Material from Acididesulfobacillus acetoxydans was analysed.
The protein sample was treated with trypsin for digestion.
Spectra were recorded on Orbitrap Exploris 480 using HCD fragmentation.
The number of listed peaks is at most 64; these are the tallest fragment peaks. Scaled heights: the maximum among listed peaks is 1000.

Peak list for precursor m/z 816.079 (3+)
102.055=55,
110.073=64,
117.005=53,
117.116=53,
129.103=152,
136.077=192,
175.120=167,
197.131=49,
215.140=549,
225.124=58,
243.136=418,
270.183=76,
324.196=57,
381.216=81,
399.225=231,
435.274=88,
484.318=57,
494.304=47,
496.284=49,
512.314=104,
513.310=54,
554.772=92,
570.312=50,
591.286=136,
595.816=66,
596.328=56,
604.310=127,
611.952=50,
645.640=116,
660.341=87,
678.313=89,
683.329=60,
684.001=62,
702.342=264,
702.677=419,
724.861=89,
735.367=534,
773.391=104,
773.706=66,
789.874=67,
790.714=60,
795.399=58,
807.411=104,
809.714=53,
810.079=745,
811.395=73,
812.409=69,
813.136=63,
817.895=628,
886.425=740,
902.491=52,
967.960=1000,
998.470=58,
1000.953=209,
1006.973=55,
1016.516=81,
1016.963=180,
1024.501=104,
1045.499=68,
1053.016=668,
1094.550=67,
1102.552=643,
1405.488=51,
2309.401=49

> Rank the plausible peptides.
EIVGIYHGEEEAERAQAEFIR [almost certain]

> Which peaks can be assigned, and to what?
102.055 (a_1), 110.073 (immonium H), 136.077 (immonium Y), 175.120 (y_1), 215.140 (a_2), 225.124 (b_2-H2O), 243.136 (b_2), 270.183 (int(IVG)), 324.196 (b_3-H2O), 381.216 (b_4-H2O), 399.225 (b_4), 435.274 (y_3), 484.318 (a_5), 494.304 (b_5-H2O), 512.314 (b_5), 595.816 (y_10 2+), 660.341 (y_11 2+), 702.342 (y_18 3+), 702.677 (y_18 3+ isotope), 724.861 (y_12 2+), 735.367 (y_19 3+), 810.079 (precursor-H2O 3+), 817.895 (y_14 2+), 886.425 (y_15 2+), 967.960 (y_16 2+), 1024.501 (y_17 2+), 1053.016 (y_18 2+), 1102.552 (y_19 2+)